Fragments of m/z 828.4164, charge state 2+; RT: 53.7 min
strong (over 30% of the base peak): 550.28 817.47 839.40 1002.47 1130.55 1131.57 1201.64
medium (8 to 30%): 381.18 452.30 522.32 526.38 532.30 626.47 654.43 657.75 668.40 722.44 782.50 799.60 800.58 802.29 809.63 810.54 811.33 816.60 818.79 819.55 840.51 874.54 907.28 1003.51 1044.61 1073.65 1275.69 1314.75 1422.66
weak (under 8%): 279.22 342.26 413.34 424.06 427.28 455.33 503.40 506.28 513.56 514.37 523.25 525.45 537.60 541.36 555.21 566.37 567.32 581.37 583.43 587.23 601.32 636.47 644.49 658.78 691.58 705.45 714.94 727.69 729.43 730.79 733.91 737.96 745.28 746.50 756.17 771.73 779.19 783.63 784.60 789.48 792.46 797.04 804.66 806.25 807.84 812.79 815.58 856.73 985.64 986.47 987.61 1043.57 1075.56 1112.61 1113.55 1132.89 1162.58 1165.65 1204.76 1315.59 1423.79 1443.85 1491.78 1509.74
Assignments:
342.26,b3
381.18,y3
427.28,a4
452.30,y4
455.33,b4
526.38,b5
581.37,y5
583.43,b6
601.32,y12++
626.47,a7
636.47,b7-H2O
654.43,b7
657.75,y13++
668.40,y6
722.44,y14++
782.50,y7
783.63,y7 isotope
789.48,a8
817.47,b8
839.40,y8
840.51,y8 isotope
874.54,b9
1002.47,y9
1003.51,y9 isotope
1073.65,y10
1075.56,b11
1112.61,y11-H2O
1113.55,y11-NH3
1130.55,y11
1131.57,y11 isotope
1201.64,y12
1204.76,b12
1275.69,b13
1314.75,y13
1315.59,y13 isotope
1422.66,b14
1423.79,b14 isotope
1443.85,y14
1491.78,b15-H2O
1509.74,b15
Likeliest peptide: VLEIAGAYGNSEAFSK 99%
Mods: none
Molecular formula: C74H114N18O25
Calculated mass: 1654.8203 Da
Share of listed intensity explained: 61%
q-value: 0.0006
Neutral mass: 1654.818 Da
Residues the ladder does not order: V1-L2

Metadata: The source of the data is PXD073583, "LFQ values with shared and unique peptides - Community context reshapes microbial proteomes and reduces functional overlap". Digestion of the proteins employed trypsin. Fragment ions were generated by CID. Low-resolution MS/MS; allow 0.5 m/z on fragment masses.